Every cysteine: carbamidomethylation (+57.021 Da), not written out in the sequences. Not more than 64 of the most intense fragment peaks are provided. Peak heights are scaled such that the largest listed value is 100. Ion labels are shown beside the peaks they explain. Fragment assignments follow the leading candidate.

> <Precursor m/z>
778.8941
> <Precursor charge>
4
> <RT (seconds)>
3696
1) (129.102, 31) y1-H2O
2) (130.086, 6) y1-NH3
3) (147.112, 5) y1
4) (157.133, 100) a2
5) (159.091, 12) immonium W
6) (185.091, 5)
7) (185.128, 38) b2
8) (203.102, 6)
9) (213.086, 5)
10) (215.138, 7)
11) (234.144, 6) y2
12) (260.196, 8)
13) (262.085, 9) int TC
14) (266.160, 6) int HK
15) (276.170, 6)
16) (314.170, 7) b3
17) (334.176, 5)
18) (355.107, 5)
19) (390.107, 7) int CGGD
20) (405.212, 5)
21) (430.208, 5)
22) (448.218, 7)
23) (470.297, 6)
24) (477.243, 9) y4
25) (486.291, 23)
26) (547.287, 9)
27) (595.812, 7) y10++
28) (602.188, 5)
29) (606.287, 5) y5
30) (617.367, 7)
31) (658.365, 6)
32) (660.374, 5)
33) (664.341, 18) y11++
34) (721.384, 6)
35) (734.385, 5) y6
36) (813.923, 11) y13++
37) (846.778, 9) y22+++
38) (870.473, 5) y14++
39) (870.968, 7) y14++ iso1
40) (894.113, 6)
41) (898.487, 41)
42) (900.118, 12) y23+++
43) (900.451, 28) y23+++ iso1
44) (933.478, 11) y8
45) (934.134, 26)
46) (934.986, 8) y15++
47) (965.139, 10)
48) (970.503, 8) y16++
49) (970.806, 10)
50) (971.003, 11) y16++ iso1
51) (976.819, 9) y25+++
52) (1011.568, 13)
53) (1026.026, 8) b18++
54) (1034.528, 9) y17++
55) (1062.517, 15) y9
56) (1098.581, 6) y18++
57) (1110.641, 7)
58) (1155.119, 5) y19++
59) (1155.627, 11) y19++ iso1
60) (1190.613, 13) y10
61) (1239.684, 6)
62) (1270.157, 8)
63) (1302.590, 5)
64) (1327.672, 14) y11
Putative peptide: ALETCGGDLKQAEIWLHKEAQKEGWSK
ID confidence: 0.99
Modified residues: only the fixed ones
Monoisotopic mass: 3111.5448 Da
Mass error: +0.8 ppm
Explained intensity: 64%
Bonds covered: 20 of 26
Source protein: Elongation factor Ts, mitochondrial (TSFM, P43897)
Species: Homo sapiens
Order not fixed by the main ion series: A1-L2, G6-D8, W15-L16, A20-Q21, G24-W25

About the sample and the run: organism=Homo sapiens. Recorded for this sample: clinical group: histologically normal; time: fetal; material: ovary; extract: basic reversed-phase peptide fractionation; method: basic reversed-phase fractionation, LTQ Orbitrap Elite; fraction: 23. The protein sample was treated with trypsin for digestion. Fragmented by HCD.